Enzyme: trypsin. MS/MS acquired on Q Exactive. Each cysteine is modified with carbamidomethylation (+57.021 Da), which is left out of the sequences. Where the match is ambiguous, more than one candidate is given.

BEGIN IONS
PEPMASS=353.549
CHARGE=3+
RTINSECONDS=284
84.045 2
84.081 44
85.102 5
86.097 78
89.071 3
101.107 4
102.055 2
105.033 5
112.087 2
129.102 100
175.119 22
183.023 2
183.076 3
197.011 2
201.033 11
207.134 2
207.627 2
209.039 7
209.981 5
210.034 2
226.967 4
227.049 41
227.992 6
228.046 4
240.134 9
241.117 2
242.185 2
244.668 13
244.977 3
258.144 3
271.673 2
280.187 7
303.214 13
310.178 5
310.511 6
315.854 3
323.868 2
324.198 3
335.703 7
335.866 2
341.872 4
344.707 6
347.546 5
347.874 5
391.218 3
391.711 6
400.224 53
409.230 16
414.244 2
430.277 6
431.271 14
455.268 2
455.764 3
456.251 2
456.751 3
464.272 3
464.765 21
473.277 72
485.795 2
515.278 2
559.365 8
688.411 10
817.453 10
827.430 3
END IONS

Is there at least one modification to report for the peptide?
Negative.

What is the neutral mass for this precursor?
1057.625 Da, the result of (m/z minus 1.00728) times 3.

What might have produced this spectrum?
1. LKEEKQKR: secure

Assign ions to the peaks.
[(86.097, "imm(L/I)"), (473.277, "y7^2+"), (400.224, "y6-H2O^2+"), (84.081, "imm(K-NH3)"), (175.119, "y1"), (464.765, "y7-NH3^2+"), (409.230, "y6^2+"), (431.271, "y3"), (303.214, "y2"), (688.411, "y5"), (817.453, "y6"), (240.134, "internal KE-H2O"), (559.365, "y4"), (280.187, "y4^2+"), (335.703, "y5-H2O^2+"), (344.707, "y5^2+"), (347.874, "precursor-NH3^3+"), (347.546, "precursor-H2O^3+"), (101.107, "imm(K)"), (464.272, "y7-H2O^2+"), (315.854, "y7^3+"), (258.144, "internal KE"), (84.045, "imm(E-H2O)"), (515.278, "internal KEEK"), (242.185, "b2"), (271.673, "y4-NH3^2+"), (207.627, "y3-NH3^2+"), (102.055, "imm(E)"), (414.244, "y3-NH3"), (112.087, "imm(R-NH3)")]